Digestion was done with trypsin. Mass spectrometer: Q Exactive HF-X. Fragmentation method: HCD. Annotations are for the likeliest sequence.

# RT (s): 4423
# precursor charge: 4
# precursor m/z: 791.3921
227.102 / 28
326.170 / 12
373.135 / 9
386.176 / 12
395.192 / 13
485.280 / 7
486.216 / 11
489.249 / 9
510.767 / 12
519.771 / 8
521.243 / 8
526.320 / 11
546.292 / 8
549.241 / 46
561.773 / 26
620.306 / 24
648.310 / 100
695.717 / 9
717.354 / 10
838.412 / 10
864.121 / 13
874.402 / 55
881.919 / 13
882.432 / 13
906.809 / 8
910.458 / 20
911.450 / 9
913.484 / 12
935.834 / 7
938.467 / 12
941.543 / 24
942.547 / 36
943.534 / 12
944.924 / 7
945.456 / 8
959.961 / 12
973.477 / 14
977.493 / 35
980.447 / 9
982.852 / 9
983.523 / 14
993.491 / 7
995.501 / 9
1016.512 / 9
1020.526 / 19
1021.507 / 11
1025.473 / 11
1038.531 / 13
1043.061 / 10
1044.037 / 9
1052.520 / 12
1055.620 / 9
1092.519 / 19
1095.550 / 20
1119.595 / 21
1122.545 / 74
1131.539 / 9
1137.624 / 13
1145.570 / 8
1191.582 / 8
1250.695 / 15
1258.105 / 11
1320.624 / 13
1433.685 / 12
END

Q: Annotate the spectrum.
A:
| m/z | ion |
|---|---|
| 326.170 | internal VPE |
| 373.135 | internal DQE |
| 386.176 | b3 |
| 486.216 | internal LDQE |
| 489.249 | y8++ |
| 521.243 | a4 |
| 549.241 | b4 |
| 648.310 | b5 |
| 717.354 | y12++ |
| 838.412 | y14++ |
| 874.402 | b7 |
| 959.961 | y16++ |
| 973.477 | b8 |
| 977.493 | y8 |
| 1016.512 | y17++ |
| 1092.519 | y9 |
| 1095.550 | y19++ |
| 1131.539 | b10 |
| 1191.582 | y10 |
| 1258.105 | y22++ |
| 1320.624 | y11 |

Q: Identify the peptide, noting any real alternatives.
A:
- RDNYVPEVSALDQEIIEVDPDTKEM(ox)LK (0.99)

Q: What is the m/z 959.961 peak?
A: You are looking at y16++ at m/z 959.961, which corresponds to the last 16 residues (DQEIIEVDPDTKEMLK), charge 2+.

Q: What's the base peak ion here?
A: The peak at m/z 648.310 is the ion b5, which here means the first 5 residues (RDNYV), charge 1+.

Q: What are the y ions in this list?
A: y8, y9, y10, y11, y12, y14, y16, y17, y19 and y22.

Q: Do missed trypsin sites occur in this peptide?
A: It contains 2, located after R1 and K23.